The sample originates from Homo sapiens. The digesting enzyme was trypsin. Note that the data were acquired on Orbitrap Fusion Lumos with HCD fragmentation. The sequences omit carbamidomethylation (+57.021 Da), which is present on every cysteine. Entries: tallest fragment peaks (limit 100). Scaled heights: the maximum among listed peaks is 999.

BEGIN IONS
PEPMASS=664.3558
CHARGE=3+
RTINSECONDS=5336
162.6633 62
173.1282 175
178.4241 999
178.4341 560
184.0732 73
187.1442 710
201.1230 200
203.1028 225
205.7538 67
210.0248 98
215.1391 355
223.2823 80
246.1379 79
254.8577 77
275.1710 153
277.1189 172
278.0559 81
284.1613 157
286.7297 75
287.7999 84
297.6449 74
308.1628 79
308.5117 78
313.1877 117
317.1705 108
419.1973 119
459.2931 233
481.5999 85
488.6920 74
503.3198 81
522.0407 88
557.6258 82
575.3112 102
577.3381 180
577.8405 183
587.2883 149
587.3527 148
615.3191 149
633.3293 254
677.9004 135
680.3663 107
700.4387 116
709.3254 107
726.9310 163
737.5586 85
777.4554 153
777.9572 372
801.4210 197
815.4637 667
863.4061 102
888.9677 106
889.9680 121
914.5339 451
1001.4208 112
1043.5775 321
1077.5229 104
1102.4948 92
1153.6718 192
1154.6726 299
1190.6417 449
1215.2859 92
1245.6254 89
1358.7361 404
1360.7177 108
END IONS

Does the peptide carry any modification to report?
Yes, the peptide is modified: oxidation on M6 and formylation on S12.

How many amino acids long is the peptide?
Its length is 18 residues.

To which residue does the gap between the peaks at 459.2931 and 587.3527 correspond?
Delta = 128.0596; match: glutamine (Q) (residue mass 128.0586).

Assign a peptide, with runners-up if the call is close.
TILGTM[Oxidation]PAFEVS[Formyl]LQALQK
Probability: 90%

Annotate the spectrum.
187.1442: a2 | 215.1391: b2 | 275.1710: y2 | 277.1189: int. FE | 313.1877: int. LQA | 419.1973: int. LGTM[Oxidation] | 459.2931: y4 | 587.3527: y5 | 615.3191: b6-18 | 633.3293: b6 | 700.4387: y6 | 801.4210: b8 | 815.4637: y7 | 888.9677: y16(2+) | 914.5339: y8 | 1043.5775: y9 | 1077.5229: b10 | 1190.6417: y10 | 1358.7361: y12

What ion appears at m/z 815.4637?
That peak, m/z 815.4637, is y7: the last 7 residues (SLQALQK), charge 1+.

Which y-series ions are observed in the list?
y2, y4, y5, y6, y7, y8, y9, y10, y12 and y16.

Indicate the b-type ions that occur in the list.
b2, b6, b8 and b10.

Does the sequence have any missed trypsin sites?
No, none.